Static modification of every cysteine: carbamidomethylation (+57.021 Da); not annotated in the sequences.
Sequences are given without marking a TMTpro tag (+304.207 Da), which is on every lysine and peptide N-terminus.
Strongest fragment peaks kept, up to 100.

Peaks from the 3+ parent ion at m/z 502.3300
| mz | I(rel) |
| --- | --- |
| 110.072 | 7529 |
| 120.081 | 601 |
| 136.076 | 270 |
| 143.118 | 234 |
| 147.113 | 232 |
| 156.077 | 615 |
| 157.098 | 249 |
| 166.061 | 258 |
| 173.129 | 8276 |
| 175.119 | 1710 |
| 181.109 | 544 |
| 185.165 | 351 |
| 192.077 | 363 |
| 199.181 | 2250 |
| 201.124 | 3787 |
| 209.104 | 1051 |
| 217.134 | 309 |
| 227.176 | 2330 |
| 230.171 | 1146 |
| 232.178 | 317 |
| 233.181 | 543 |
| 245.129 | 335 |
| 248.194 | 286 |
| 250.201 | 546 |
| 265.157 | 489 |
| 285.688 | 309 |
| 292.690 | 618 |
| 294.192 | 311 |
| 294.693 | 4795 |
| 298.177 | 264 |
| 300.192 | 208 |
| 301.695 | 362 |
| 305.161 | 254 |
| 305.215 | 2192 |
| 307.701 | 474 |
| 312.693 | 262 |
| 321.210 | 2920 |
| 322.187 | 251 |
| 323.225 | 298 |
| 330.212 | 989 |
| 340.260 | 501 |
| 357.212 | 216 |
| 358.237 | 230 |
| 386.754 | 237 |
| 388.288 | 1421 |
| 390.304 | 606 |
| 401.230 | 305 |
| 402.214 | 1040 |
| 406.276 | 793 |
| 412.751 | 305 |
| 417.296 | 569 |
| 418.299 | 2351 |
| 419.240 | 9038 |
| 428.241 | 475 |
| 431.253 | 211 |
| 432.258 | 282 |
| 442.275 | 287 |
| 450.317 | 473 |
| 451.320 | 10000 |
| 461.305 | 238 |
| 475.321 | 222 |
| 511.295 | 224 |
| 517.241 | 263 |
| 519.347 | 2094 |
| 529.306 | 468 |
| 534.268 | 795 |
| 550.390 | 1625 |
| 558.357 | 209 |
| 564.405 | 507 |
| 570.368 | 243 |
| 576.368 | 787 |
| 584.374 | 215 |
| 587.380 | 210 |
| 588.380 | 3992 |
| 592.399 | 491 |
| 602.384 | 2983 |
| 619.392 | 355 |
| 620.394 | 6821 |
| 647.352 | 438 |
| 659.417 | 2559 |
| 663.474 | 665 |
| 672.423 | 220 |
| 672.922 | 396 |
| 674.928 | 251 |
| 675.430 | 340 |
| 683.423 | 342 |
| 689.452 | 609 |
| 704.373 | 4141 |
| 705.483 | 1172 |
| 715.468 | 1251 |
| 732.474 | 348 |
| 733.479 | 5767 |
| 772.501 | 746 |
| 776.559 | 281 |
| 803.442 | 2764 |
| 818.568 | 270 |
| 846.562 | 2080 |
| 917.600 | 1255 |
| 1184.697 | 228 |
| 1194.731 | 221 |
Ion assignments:
  451.320 y1
  588.380 y2
  294.693 y2 2+
  659.417 y3
  330.212 y3 2+
  772.501 y4
  386.754 y4 2+
  418.299 b1
  519.347 b2
  620.394 b3
  733.479 b4
  846.562 b5
  917.600 b6
  570.368 y2-H2O
  602.384 b3-H2O
  715.468 b4-H2O
  390.304 a1
  592.399 a3
  705.483 a4
  818.568 a5
  181.109 internal AH-CO
  199.181 internal LL-CO
  209.104 internal AH
  227.176 internal LL
  322.187 internal LAH
  110.072 immonium H
  305.215 intact tag
ID: LTTLLAHK (prob. 0.99)
Calculated mass: 1503.9634 Da; Matched intensity: 52%; Bonds covered: 7 of 7; Protein match: WD repeat-containing protein 91 (WDR91, A4D1P6); Location: 739-746; Organism: Homo sapiens; Residues whose order the peaks leave open: none

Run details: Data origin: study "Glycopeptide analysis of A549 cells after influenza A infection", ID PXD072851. Protease: trypsin. The technique used to fragment the peptides was HCD.